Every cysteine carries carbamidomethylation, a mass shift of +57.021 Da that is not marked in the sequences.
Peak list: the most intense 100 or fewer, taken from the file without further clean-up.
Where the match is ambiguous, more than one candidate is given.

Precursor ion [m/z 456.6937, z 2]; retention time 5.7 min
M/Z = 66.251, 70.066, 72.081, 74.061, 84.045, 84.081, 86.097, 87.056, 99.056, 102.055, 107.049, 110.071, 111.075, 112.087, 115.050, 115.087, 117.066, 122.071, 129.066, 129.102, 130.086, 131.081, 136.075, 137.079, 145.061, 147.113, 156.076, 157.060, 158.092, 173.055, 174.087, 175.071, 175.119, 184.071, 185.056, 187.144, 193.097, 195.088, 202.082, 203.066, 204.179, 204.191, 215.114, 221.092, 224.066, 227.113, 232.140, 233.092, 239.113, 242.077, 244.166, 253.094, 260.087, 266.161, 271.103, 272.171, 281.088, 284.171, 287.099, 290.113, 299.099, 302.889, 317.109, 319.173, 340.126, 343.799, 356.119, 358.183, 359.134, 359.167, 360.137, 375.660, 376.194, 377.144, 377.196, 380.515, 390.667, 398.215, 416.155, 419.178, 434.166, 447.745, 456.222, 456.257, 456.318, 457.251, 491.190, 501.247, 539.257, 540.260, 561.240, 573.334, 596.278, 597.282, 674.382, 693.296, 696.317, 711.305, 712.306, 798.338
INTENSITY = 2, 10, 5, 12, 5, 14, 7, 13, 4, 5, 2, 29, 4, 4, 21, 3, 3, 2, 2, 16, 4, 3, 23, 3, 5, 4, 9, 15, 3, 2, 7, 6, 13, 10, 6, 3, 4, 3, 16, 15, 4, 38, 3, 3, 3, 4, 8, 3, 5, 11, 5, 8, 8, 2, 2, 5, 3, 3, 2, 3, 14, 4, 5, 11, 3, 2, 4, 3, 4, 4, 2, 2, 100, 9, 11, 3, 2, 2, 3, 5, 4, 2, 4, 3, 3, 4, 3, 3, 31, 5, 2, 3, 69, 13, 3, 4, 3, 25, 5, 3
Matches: {"GGSDGYGSGR": "near certain, 99%"}
Monoisotopic mass: 911.3733 Da; Matched intensity: 61%; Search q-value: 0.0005
Matched peaks: a2 87.06, imm(R-17) 112.09, b2 115.05, internal GS-28 117.07, imm(Y) 136.08, imm(Y) isotope 137.08, internal GS 145.06, y1-17 158.09, internal DG 173.06, a3 174.09, internal SD-28 175.07, y1 175.12, b3-18 184.07, internal SD-18 185.06, internal GY-28 193.10, b3 202.08, internal SD 203.07, y2-17 215.11, internal GY 221.09, y2 232.14, internal GSD-18 242.08, internal GSD 260.09, b4-18 299.10, b4 317.11, y3 319.17, b5-18 356.12, y4-18 358.18, y4-17 359.17, y4 376.19, y4 isotope 377.20, y8-18^2+ 390.67, y9-18^2+ 419.18, y5 539.26, y5 isotope 540.26, y6 596.28, y6 isotope 597.28, y7-18 693.30, y7 711.31, y7 isotope 712.31, y8 798.34

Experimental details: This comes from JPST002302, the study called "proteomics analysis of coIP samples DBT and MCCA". Organism of origin: Mus musculus. Digestion of the proteins employed trypsin. Fragmentation was carried out by HCD, with Q Exactive as the instrument.